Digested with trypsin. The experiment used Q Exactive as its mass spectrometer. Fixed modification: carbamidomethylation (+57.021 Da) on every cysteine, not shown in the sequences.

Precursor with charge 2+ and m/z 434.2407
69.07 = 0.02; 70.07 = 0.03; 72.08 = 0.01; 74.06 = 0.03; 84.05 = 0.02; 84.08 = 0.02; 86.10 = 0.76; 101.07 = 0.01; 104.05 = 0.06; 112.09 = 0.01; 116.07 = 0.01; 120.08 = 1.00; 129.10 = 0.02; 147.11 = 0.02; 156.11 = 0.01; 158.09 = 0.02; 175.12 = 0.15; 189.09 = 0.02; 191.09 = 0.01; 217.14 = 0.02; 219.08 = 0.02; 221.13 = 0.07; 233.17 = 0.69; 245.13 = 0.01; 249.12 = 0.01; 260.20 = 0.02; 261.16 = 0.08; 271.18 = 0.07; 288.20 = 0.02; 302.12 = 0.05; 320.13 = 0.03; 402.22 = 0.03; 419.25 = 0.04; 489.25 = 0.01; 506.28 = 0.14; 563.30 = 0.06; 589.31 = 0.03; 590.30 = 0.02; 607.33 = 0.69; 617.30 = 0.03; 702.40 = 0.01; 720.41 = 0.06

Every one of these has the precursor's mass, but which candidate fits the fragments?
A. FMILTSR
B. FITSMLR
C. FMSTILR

Selected: B, FITSMLR. Number of matched b and y ions: 2 for A, 7 for B and 3 for C.

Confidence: 99%
Annotation: 175.12 is y1, 288.20 is y2, 419.25 is y3, 506.28 is y4, 607.33 is y5, 720.41 is y6, 261.16 is b2, 158.09 is y1-NH3, 271.18 is y2-NH3, 402.22 is y3-NH3, 489.25 is y4-NH3, 245.13 is y4-NH3++, 589.31 is y5-H2O, 590.30 is y5-NH3, 702.40 is y6-H2O, 233.17 is a2, 189.09 is internal TS, 191.09 is internal SM-CO, 219.08 is internal SM, 302.12 is internal TSM-H2O, 320.13 is internal TSM, 74.06 is imm. T, 86.10 is imm. L/I, 104.05 is imm. M, 112.09 is imm. R-NH3, 120.08 is imm. F